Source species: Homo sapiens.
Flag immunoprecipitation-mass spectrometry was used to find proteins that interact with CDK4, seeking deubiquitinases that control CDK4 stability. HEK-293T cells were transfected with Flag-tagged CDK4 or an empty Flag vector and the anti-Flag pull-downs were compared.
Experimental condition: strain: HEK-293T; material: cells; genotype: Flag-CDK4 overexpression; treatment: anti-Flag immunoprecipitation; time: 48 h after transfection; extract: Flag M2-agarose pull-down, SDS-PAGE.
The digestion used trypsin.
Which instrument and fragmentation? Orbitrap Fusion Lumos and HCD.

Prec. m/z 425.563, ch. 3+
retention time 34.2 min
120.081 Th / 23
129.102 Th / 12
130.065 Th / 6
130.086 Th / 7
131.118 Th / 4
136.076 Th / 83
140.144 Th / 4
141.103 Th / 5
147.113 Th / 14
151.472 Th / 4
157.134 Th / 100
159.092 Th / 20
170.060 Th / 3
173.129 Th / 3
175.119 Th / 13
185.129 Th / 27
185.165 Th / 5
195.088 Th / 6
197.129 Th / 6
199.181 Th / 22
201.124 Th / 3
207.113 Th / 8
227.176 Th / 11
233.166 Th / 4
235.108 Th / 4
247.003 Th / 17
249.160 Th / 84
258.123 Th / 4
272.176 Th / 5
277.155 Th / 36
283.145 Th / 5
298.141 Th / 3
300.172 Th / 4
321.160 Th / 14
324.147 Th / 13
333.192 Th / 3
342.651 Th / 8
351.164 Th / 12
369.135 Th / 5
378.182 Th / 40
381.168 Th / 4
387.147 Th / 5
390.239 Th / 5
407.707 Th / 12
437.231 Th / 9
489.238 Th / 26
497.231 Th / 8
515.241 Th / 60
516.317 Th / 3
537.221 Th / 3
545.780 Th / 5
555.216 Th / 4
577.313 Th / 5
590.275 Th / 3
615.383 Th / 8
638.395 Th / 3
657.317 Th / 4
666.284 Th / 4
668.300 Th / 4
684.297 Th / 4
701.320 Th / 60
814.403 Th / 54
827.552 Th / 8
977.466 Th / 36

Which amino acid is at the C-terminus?
Lysine (K)

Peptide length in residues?
It contains 10 residues.

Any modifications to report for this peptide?
Yes, list propionamide on C9.

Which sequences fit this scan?
ALIYLWHGC[Propionamide]K
P(correct): 0.90

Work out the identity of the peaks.
147.11 y1; 321.16 y2; 378.18 y3; 515.24 y4; 258.12 y4²⁺; 701.32 y5; 351.16 y5²⁺; 814.40 y6; 407.71 y6²⁺; 977.47 y7; 489.24 y7²⁺; 545.78 y8²⁺; 185.13 b2; 129.10 y1-H2O; 130.09 y1-NH3; 497.23 y4-H2O; 684.30 y5-NH3; 342.65 y5-NH3²⁺; 157.13 a2; 195.09 internal HG; 199.18 internal LI-CO; 227.18 internal LI; 249.16 internal IY-CO; 272.18 internal LW-CO; 277.16 internal IY; 300.17 internal LW; 324.15 internal WH; 369.14 internal HGC[Propionamide]; 381.17 internal WHG; 390.24 internal LIY; 437.23 internal LWH; 555.22 internal WHGC[Propionamide]; 136.08 immonium Y; 159.09 immonium W

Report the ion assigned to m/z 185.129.
The m/z 185.129 peak is b2, meaning the first 2 residues (AL), charge 1+.